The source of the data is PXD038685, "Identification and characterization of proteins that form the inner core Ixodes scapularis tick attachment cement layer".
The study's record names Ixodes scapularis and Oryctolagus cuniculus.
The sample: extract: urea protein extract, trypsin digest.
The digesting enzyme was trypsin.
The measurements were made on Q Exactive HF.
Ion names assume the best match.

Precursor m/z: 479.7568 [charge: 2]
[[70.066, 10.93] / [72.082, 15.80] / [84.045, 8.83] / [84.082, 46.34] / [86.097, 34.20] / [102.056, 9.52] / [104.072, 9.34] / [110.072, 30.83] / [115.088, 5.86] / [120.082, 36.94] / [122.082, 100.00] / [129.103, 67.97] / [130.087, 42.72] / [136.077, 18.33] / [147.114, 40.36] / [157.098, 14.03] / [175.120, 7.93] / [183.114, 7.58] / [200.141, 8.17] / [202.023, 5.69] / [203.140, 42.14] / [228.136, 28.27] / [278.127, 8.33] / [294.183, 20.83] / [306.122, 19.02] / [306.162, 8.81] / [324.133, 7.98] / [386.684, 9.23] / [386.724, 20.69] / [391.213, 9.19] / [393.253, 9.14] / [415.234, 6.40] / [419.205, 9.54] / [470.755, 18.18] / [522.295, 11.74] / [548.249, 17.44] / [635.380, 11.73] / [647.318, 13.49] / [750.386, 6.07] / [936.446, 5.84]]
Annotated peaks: {"V immonium": 72.082, "E-H2O immonium": 84.045, "K-NH3 immonium": 84.082, "L/I immonium": 86.097, "a(1)": 102.056, "H immonium": 110.072, "F immonium": 120.082, "y(1)-H2O": 129.103, "y(1)-NH3": 130.087, "y(1)": 147.114, "y(2)": 294.183, "b(3)-H2O": 306.122, "b(3)": 324.133, "y(6) 2+": 386.724, "y(3)": 393.253, "y(7) 2+": 415.234, "b(4)-H2O": 419.205, "prec-H2O 2+": 470.755, "y(4)": 522.295, "b(5)-H2O": 548.249, "y(5)": 635.380, "b(6)-H2O": 647.318}
Top candidate: EGHIEVFK, probability 99%
Mods: none
Chemical formula: C44H67N11O13
Theoretical neutral mass: 957.4920 Da
Mass error: +7.4 ppm
Share of listed intensity explained: 62%
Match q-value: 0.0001
Source protein: Hemelipoglycoprotein, putative (IscW_ISCW012423, B7QGE2)
Location: 167-174
Taxon: Ixodes scapularis
Neutral mass: 957.499 Da
Order not fixed by the main ion series: none